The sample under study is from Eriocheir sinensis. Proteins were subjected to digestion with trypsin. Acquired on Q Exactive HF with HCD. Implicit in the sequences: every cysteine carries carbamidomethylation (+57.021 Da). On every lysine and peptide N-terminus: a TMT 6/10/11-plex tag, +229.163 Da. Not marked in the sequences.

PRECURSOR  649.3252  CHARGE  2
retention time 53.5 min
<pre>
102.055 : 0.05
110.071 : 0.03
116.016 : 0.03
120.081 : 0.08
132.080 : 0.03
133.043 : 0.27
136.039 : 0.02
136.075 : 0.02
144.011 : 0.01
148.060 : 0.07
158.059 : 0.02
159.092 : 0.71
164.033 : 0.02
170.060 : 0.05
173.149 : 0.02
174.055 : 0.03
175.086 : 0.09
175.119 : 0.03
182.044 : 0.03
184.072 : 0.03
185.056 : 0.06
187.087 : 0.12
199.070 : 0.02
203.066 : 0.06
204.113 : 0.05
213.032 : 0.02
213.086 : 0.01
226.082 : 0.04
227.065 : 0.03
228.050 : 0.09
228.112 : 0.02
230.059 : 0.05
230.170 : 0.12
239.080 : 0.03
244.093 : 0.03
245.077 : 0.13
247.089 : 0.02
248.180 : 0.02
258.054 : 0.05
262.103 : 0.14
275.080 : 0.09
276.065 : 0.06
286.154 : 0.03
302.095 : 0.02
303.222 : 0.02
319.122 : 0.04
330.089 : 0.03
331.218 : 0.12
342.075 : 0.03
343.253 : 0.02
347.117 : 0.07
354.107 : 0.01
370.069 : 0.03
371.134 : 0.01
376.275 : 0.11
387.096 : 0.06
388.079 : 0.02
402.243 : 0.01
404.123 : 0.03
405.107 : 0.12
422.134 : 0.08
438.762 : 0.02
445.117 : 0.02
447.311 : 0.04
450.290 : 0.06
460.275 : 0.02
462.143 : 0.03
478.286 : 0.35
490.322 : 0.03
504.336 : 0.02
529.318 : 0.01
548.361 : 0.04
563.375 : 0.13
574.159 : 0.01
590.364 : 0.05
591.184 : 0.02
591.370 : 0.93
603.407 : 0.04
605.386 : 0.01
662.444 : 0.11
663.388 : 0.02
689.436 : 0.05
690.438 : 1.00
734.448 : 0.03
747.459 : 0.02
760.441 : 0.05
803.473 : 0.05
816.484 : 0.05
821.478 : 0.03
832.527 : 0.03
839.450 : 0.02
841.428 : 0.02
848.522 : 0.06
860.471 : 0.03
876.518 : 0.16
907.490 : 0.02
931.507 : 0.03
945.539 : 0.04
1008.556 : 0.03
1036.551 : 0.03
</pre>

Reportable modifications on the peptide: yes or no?
No.

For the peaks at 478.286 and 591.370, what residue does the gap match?
A residue mass of 113.084, that of leucine or isoleucine (L/I), matches the observed gap of 113.084.

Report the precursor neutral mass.
The neutral mass is 1296.636 Da, from (m/z − 1.00728) × 2.

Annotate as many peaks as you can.
mz,ion
148.060,y1
262.103,y2
422.134,y3
331.218,b1
478.286,b2
591.370,b3
690.438,b4
876.518,b5
1036.551,b6
244.093,y2-H2O
245.077,y2-NH3
404.123,y3-H2O
405.107,y3-NH3
591.184,y4-NH3
460.275,b2-H2O
303.222,a1
450.290,a2
563.375,a3
662.444,a4
848.522,a5
1008.556,a6
275.080,int. CN
286.154,int. VW
319.122,int. WC-CO
347.117,int. WC
102.055,imm(E)
120.081,imm(F)
133.043,imm(C(cam))
159.092,imm(W)
230.170,cleaved tag

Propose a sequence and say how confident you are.
TFLVWCNE
Confidence in the match: 99%

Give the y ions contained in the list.
y1, y2 and y3.

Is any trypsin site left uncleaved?
Missed sites: 0.

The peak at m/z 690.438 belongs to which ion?
The ion b4 gives the peak at m/z 690.438; it corresponds to the first 4 residues (TFLV), charge 1+.

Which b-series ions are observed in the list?
b1, b2, b3, b4, b5 and b6.